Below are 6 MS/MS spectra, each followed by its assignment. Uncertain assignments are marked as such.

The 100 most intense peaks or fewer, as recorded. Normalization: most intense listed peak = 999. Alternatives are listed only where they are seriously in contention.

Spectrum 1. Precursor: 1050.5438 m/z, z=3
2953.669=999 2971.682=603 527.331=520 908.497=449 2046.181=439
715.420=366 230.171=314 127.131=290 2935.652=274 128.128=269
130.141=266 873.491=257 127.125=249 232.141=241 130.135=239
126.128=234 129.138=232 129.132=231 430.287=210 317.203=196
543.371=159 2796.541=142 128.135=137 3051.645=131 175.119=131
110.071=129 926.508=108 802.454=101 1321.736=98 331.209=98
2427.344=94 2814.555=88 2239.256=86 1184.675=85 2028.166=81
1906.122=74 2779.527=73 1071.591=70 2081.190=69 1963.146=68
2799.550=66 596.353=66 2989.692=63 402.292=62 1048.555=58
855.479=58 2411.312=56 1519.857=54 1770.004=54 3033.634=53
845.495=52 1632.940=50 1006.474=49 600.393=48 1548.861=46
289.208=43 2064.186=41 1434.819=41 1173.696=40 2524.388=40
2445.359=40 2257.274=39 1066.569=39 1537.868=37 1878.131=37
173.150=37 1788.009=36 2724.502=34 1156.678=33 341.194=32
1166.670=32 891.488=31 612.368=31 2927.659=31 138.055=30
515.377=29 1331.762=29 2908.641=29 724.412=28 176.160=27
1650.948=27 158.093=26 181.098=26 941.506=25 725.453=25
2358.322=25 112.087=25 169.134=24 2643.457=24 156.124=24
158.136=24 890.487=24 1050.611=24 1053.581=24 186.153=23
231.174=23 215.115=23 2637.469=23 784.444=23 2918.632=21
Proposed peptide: [+229.1629]-SLLGDSAPTLHLNK[+229.1629]GT[+79.9663]PSQS[+79.9663]PVVGR
Assignment confidence: firm, 99%
Explained intensity: 63%; Cleavages seen: 19 of 24; Precursor neutral mass: 3148.610 Da
Peaks accounted for: Imm-H at 110.071, Imm-R-NH3 at 112.087, reporter at 126.128, reporter at 127.125, reporter at 127.131, reporter at 128.128, reporter at 128.135, reporter at 129.132, reporter at 129.138, reporter at 130.135, reporter at 130.141, y1-NH3 at 158.093, y1 at 175.119, y2-NH3 at 215.115, whole tag at 230.171, whole tag+i at 231.174, y2 at 232.141, a1 at 289.208, b1 at 317.203, y3 at 331.209, a2 at 402.292, b2 at 430.287, a3 at 515.377, y5 at 527.331, b3 at 543.371, y6-H3PO4 at 596.353, b4 at 600.393, b5 at 715.420, y7-H3PO4 at 724.412, b6-H2O at 784.444, b6 at 802.454, a7 at 845.495, b7-H2O at 855.479, b7 at 873.491, y9-H3PO4 at 908.497, y9 at 1006.474, b9-H2O at 1053.581, b9 at 1071.591, a10 at 1156.678, b10-H2O at 1166.670, b10 at 1184.675, b11 at 1321.736, b12 at 1434.819, b13 at 1548.861, a14 at 1878.131, b14 at 1906.122, b15 at 1963.146, b16-H3PO4 at 2046.181, b19-H3PO4 at 2358.322

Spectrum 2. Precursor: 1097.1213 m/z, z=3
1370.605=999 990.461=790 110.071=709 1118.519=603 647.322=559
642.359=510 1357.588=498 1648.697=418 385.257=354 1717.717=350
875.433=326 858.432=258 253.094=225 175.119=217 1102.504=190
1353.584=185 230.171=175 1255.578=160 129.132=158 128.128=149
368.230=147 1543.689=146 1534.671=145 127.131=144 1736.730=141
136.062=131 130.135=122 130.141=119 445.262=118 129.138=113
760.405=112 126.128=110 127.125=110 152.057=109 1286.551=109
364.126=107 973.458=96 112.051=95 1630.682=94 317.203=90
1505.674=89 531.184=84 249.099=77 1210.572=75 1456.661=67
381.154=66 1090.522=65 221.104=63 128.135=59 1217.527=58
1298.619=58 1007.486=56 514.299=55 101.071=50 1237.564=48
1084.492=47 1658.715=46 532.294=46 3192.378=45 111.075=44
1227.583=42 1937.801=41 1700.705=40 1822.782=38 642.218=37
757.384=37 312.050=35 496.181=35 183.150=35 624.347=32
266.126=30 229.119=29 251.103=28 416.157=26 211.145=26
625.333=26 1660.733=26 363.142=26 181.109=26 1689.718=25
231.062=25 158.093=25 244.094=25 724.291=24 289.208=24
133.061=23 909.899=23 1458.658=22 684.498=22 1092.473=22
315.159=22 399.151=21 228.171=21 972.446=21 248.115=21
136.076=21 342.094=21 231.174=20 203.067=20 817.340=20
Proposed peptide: [+229.1629]-SQSDLDDQHDYDSVAS[+79.9663]DEDTDQEPLR
Assignment confidence: firm, 99%
Explained intensity: 86%; Cleavages seen: 20 of 25; Precursor neutral mass: 3288.342 Da
Peaks accounted for: Imm-Q at 101.071, Imm-H at 110.071, Imm-H+i at 111.075, reporter at 126.128, reporter at 127.125, reporter at 127.131, reporter at 128.128, reporter at 128.135, reporter at 129.132, reporter at 129.138, reporter at 130.135, reporter at 130.141, Imm-Y at 136.076, y1-NH3 at 158.093, y1 at 175.119, int PL-CO at 183.150, int SD at 203.067, int PL at 211.145, int DL at 229.119, whole tag at 230.171, int DD at 231.062, whole tag+i at 231.174, int DQ at 244.094, int HD at 253.094, int QH at 266.126, a1 at 289.208, b1 at 317.203, y3-NH3 at 368.230, int DQH at 381.154, y3 at 385.257, int HDY at 416.157, b2 at 445.262, int DDQH at 496.181, y4 at 514.299, int HDYD at 531.184, b3 at 532.294, y5-H2O at 624.347, y5-NH3 at 625.333, y5 at 642.359, b4 at 647.322, y6 at 757.384, b5 at 760.405, y7 at 858.432, b6 at 875.433, b7-H2O at 972.446, y8 at 973.458, b7 at 990.461, y9-H2O at 1084.492, a8 at 1090.522, y9 at 1102.504, b8 at 1118.519, y10 at 1217.527, a9 at 1227.583, b9-H2O at 1237.564, b9 at 1255.578, y11-H3PO4 at 1286.551, b10-NH3 at 1353.584, y12-H3PO4 at 1357.588, b10 at 1370.605, y13-H3PO4 at 1456.661, y14-H3PO4 at 1543.689, b12-H2O at 1630.682, b12 at 1648.697, y15-H3PO4 at 1658.715, b13-H2O at 1717.717

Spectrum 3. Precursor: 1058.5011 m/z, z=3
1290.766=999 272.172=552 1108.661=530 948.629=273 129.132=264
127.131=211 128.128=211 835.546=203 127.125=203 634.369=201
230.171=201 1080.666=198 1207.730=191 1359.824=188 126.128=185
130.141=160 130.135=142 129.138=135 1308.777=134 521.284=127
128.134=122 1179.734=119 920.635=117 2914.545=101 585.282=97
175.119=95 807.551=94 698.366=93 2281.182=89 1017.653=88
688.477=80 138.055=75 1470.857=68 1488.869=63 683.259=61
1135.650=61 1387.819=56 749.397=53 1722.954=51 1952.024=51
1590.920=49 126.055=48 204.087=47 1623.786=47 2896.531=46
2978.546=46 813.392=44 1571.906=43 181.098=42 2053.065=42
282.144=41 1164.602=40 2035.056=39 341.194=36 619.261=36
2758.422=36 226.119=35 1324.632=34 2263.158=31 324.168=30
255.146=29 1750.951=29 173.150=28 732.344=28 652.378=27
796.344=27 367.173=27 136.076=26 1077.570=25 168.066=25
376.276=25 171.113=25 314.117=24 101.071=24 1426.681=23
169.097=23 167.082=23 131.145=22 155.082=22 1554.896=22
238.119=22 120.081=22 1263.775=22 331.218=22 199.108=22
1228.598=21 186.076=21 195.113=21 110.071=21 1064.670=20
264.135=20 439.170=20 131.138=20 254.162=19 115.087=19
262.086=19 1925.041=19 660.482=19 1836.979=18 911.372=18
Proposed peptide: [+229.1629]-TK[+229.1629]FIC[+57.0215]VTPT[+79.9663]TC[+57.0215]SNTIDLPM[+15.9949]S[+79.9663]PR
Assignment confidence: tentative, 60%
Other contenders: [+229.1629]-TK[+229.1629]FIC[+57.0215]VTPTT[+79.9663]C[+57.0215]SNTIDLPM[+15.9949]S[+79.9663]PR, speculative, 25%; [+229.1629]-TK[+229.1629]FIC[+57.0215]VT[+79.9663]PTTC[+57.0215]SNTIDLPM[+15.9949]S[+79.9663]PR, speculative, 5%
Positional isomers that this scan does not fully resolve.
Precursor neutral mass: 3172.481 Da
Peaks accounted for for the leading candidate: Imm-F at 120.081, reporter at 126.128, reporter at 127.125, reporter at 127.131, reporter at 128.128, reporter at 128.134, reporter at 129.132, reporter at 129.138, reporter at 130.135, reporter at 130.141, reporter at 131.138, reporter at 131.145, int TP-CO at 171.113, y1 at 175.119, int TP-H2O at 181.098, int TP at 199.108, whole tag at 230.171, y2-H2O at 254.162, y2-NH3 at 255.146, int TC[+57.0215] at 262.086, y2 at 272.172, b1 at 331.218, y3-H3PO4 at 341.194, y3 at 439.170, y5-H3PO4 at 585.282, y5-CH4SO at 619.261, a2 at 660.482, y5 at 683.259, b2 at 688.477, y6-H3PO4 at 698.366, y6-CH4SO at 732.344, y6 at 796.344, a3 at 807.551, y7-H3PO4 at 813.392, b3 at 835.546, y7 at 911.372, a4 at 920.635, b4 at 948.629, a5 at 1080.666, b5 at 1108.661, a6 at 1179.734, b6 at 1207.730, y11-H3PO4 at 1228.598, b7-H2O at 1290.766, b7 at 1308.777, b8-H2O at 1387.819, b9-H3PO4 at 1488.869, b12-H3PO4 at 1836.979

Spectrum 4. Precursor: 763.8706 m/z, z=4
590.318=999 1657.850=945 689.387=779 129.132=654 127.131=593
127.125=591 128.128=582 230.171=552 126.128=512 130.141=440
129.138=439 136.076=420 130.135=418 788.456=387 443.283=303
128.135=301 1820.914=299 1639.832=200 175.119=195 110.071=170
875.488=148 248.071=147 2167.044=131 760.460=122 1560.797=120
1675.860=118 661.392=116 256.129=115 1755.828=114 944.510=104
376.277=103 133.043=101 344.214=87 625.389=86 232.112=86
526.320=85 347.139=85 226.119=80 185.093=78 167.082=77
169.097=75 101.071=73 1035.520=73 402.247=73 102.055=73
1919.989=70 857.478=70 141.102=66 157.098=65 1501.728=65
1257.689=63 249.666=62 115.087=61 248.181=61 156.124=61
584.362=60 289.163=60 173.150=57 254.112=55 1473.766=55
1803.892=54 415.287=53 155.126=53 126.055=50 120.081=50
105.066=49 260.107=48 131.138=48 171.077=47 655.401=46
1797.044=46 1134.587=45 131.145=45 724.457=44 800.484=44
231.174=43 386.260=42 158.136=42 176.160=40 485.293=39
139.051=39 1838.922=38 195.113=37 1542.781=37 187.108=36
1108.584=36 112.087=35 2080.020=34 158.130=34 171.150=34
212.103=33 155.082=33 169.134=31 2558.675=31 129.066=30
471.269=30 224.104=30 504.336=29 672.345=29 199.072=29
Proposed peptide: [+229.1629]-NVM[+15.9949]VVSC[+57.0215]VYPSSEK[+229.1629]NNSNS[+79.9663]LNR
Assignment confidence: good, 85%
Other contenders: [+229.1629]-NVM[+15.9949]VVSC[+57.0215]VYPSSEK[+229.1629]NNS[+79.9663]NSLNR, speculative, 15%
Positional isomers that this scan does not fully resolve.
Explained intensity: 82%; Cleavages seen: 12 of 21; Precursor neutral mass: 3051.453 Da
Peaks accounted for for the leading candidate: Imm-E at 102.055, Imm-R-NH3 at 112.087, reporter at 126.128, reporter at 127.125, reporter at 127.131, reporter at 128.128, reporter at 128.135, reporter at 129.132, reporter at 129.138, reporter at 130.135, reporter at 130.141, reporter at 131.138, reporter at 131.145, Imm-C(cam) at 133.043, Imm-Y at 136.076, int PS-CO at 157.098, int PS-H2O at 167.082, int VS-H2O at 169.097, y1 at 175.119, int PS at 185.093, int VS at 187.108, whole tag at 230.171, whole tag+i at 231.174, int C[+57.0215]V-CO at 232.112, int SC[+57.0215] at 248.071, int C[+57.0215]V at 260.107, y2 at 289.163, b1 at 344.214, int VSC[+57.0215] at 347.139, y3 at 402.247, a2 at 415.287, b2 at 443.283, y4-H3PO4 at 471.269, b3-CH4SO at 526.320, b3 at 590.318, b4-CH4SO at 625.389, a4 at 661.392, y6-H3PO4 at 672.345, b4 at 689.387, b5-CH4SO at 724.457, a5 at 760.460, b5 at 788.456, b6-H2O at 857.478, b6 at 875.488, b7 at 1035.520, b8 at 1134.587, y9-H3PO4 at 1257.689, y11-H3PO4 at 1473.766, y12-H3PO4 at 1560.797, y13-H3PO4 at 1657.850, y13 at 1755.828, y14-H3PO4 at 1820.914, y15-H3PO4 at 1919.989, y16-H3PO4 at 2080.020, y17-H3PO4 at 2167.044

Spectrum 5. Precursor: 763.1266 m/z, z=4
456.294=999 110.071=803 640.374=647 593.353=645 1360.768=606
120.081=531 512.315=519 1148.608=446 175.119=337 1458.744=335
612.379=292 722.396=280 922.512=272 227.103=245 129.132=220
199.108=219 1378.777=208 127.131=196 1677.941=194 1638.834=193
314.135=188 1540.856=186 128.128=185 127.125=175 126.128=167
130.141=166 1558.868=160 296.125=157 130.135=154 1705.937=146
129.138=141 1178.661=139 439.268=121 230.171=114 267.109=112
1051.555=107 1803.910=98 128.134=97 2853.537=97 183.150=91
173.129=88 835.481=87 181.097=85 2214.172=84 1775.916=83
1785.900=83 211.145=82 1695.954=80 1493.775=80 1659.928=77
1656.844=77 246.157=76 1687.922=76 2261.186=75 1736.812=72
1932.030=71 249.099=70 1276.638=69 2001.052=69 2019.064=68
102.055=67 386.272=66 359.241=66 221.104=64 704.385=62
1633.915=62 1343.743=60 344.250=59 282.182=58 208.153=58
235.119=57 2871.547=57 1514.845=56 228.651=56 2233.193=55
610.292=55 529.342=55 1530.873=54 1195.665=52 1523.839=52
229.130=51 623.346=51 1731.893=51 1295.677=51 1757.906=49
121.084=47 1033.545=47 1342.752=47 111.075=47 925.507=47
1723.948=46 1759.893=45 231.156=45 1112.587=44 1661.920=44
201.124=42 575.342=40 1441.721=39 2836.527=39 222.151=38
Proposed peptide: [+229.1629]-RGS[+79.9663]QPSTPRLS[+79.9663]PTFPESIEHPLAR
Assignment confidence: good, 95%
Other contenders: [+229.1629]-RGS[+79.9663]QPSTPRLSPT[+79.9663]FPESIEHPLAR, speculative, 5%
Positional isomers that this scan does not fully resolve.
Explained intensity: 73%; Cleavages seen: 16 of 23; Precursor neutral mass: 3048.477 Da
Peaks accounted for for the leading candidate: Imm-E at 102.055, Imm-H at 110.071, Imm-H+i at 111.075, Imm-F at 120.081, Imm-F+i at 121.084, reporter at 126.128, reporter at 127.125, reporter at 127.131, reporter at 128.128, reporter at 128.134, reporter at 129.132, reporter at 129.138, reporter at 130.135, reporter at 130.141, int SI-CO at 173.129, y1 at 175.119, int TP-H2O at 181.097, int PL-CO at 183.150, int TP at 199.108, int SI at 201.124, int PL at 211.145, b2(2+) at 222.151, int PE at 227.103, y4(2+) at 228.651, y2-NH3 at 229.130, whole tag at 230.171, int HP at 235.119, y2 at 246.157, int EH-H2O at 249.099, int EH at 267.109, int PLA at 282.182, int PES-H2O at 296.125, int PES at 314.135, y3 at 359.241, b1 at 386.272, y4-NH3 at 439.268, y4 at 456.294, b3-H3PO4 at 512.315, y5 at 593.353, b3 at 610.292, b4-H3PO4 at 640.374, y6-H2O at 704.385, y6 at 722.396, y7 at 835.481, y8 at 922.512, b7-H3PO4 at 925.507, y9-H2O at 1033.545, y9 at 1051.555, y10 at 1148.608, b9-H3PO4 at 1178.661, b9 at 1276.638, y11 at 1295.677, b11-H3PO4 at 1458.744, y13 at 1493.775, b13-H3PO4 at 1656.844, b13-H2O at 1736.812, b14-H3PO4 at 1803.910, y20-H3PO4 at 2214.172

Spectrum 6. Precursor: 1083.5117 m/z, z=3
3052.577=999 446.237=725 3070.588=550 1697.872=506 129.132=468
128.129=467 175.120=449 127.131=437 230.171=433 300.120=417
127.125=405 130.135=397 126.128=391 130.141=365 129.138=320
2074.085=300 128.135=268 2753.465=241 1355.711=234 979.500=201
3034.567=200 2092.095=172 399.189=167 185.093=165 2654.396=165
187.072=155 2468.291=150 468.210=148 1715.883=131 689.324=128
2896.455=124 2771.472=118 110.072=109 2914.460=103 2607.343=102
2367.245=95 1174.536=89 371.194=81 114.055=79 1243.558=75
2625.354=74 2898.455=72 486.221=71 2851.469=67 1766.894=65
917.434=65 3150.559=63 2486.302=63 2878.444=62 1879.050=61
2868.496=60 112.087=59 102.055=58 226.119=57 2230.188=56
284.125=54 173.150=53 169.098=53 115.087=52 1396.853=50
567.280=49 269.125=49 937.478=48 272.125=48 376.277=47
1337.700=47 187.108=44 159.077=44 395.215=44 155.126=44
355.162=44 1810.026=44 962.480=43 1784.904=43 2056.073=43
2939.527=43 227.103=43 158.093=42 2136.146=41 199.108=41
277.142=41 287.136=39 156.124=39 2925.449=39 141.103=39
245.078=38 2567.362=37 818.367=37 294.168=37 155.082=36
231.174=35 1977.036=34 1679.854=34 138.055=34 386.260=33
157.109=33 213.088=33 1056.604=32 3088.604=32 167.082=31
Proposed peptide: [+42.0106]-AADVSVTHRPPLS[+79.9663]PK[+229.1629]S[+79.9663]GAEVEAGDAAER
Assignment confidence: fair, 80%
Other contenders: [+42.0106]-AADVSVT[+79.9663]HRPPLSPK[+229.1629]S[+79.9663]GAEVEAGDAAER, speculative, 10%; [+42.0106]-AADVS[+79.9663]VTHRPPLSPK[+229.1629]S[+79.9663]GAEVEAGDAAER, speculative, 5%
Positional isomers that this scan does not fully resolve.
Precursor neutral mass: 3247.513 Da
Peaks accounted for for the leading candidate: Imm-E at 102.055, Imm-H at 110.072, Imm-R-NH3 at 112.087, b1 at 114.055, reporter at 126.128, reporter at 127.125, reporter at 127.131, reporter at 128.129, reporter at 128.135, reporter at 129.132, reporter at 129.138, reporter at 130.135, reporter at 130.141, y1-H2O at 157.109, y1-NH3 at 158.093, b2-H2O at 167.082, y1 at 175.120, b2 at 185.093, whole tag at 230.171, whole tag+i at 231.174, a3 at 272.125, y2-NH3 at 287.136, b3 at 300.120, a4 at 371.194, int THR at 395.215, b4 at 399.189, y4 at 446.237, b5-H2O at 468.210, b5 at 486.221, b6-H2O at 567.280, y7 at 689.324, y8 at 818.367, y9 at 917.434, b9-NH3 at 962.480, b9 at 979.500, y12 at 1174.536, y13-H3PO4 at 1243.558, b13-H3PO4 at 1355.711, y15-H3PO4 at 1697.872, b15-H3PO4 at 1810.026, b16-H3PO4 at 1977.036

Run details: Origin (species): Homo sapiens. Enzyme: trypsin. The mass spectrometer used for acquisition was Q Exactive HF-X. Multiply charged fragments may be listed at their singly charged m/z, since the data were charge-deconvoluted.